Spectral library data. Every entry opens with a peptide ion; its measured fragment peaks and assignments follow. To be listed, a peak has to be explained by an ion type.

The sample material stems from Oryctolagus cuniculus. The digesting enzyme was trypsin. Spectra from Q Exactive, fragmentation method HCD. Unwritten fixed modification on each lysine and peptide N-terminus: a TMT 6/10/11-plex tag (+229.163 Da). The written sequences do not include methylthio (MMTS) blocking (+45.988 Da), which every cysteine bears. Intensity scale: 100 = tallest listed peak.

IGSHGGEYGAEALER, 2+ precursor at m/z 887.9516
Mz 230.170 Int 100 <intact tag>
Mz 175.119 Int 51 <y1>
Mz 315.259 Int 45 <a1>
Mz 488.283 Int 34 <y4>
Mz 544.271 Int 23 <b9 2+>
Mz 1432.631 Int 22 <y14>
Mz 400.275 Int 22 <b2>
Mz 644.311 Int 22 <b11 2+>
Mz 459.313 Int 20 <a3>
Mz 1151.528 Int 20 <y11>
Mz 908.445 Int 18 <y8>
Mz 343.254 Int 18 <b1>
Mz 487.305 Int 18 <b3>
Mz 110.072 Int 17 <H immonium>
Mz 596.371 Int 17 <a4>
Mz 579.789 Int 17 <b10 2+>
Mz 434.230 Int 16 <b7 2+>
Mz 867.447 Int 13 <b7>
Mz 624.366 Int 12 <b4>
Mz 839.458 Int 10 <a7>
Mz 1288.580 Int 9 <y12>
Mz 1287.611 Int 9 <b11>
Mz 201.087 Int 9 <AE internal>
Mz 158.092 Int 7 <y1-NH3>
Confidence: 99%